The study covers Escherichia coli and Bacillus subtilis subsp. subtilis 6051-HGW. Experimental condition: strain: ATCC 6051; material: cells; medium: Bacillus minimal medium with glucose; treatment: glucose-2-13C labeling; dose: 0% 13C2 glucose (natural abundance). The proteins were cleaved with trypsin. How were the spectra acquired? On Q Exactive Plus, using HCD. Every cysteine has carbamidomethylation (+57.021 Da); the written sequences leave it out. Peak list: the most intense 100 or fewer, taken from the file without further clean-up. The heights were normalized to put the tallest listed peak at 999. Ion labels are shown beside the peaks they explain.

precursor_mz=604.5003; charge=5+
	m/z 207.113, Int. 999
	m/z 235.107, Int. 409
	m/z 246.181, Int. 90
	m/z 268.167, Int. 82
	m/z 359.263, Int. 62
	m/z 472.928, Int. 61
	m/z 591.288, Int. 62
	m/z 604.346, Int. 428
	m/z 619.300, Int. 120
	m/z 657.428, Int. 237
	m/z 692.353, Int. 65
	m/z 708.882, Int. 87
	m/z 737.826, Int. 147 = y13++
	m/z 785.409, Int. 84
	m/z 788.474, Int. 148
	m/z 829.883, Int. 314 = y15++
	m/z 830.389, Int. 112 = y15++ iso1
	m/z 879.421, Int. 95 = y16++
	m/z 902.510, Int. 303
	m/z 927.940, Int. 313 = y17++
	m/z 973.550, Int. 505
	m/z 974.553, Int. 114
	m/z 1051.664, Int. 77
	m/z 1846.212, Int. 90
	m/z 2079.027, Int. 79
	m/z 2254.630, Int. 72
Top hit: ALMEEYKVTVPVAIHLDHGSSFESCAK
Conf.: tentative, 60%
Observed mass: 3017.465 Da